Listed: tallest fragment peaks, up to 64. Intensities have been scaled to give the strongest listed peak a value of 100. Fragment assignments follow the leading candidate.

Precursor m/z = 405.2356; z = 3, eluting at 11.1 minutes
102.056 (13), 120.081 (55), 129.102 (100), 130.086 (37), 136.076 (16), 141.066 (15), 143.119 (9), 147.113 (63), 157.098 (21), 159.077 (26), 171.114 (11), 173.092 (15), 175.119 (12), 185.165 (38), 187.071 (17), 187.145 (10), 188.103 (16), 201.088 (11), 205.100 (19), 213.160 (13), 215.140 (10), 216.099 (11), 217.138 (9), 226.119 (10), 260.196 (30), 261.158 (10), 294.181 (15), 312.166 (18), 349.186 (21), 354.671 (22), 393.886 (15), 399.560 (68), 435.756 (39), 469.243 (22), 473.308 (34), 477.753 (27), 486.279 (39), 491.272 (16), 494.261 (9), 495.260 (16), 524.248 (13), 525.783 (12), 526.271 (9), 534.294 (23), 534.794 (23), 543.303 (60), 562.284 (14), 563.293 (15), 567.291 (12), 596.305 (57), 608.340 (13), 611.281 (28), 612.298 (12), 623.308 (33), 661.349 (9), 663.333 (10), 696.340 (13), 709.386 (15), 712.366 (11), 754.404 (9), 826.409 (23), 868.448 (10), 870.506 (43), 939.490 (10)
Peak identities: 102.056 imm(E); 129.102 y1-H2O; 130.086 y1-NH3; 147.113 y1; 226.119 b2-NH3; 260.196 y2; 399.560 prec-NH3^3; 435.756 y7^2; 469.243 b8-NH3^2; 477.753 b8^2; 486.279 y8^2; 525.783 b9-NH3^2; 534.294 b9^2; 534.794 b9^2+i; 543.303 y9^2; 712.366 b6; 870.506 y7
Putative IDs:
  KNTPDRIELK	very high, 99%
Elemental formula: C52H92N16O17 | Theoretical neutral mass: 1212.6826 Da | Error: +1.9 ppm | Backbone bonds with an ion: 6 of 9 | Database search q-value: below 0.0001 | Order taken from the database: P4-R6, I7-E8

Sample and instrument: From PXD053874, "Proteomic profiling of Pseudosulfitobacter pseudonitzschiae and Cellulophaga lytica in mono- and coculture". The study's record names Cellulophaga lytica and Pseudosulfitobacter pseudonitzschiae. Conditions of this sample: material: cells from agar colonies; medium: RMAR agar (1.2% agar). Enzyme used for proteolysis: trypsin. MS2 spectra: HCD, acquired on Orbitrap Exploris 480.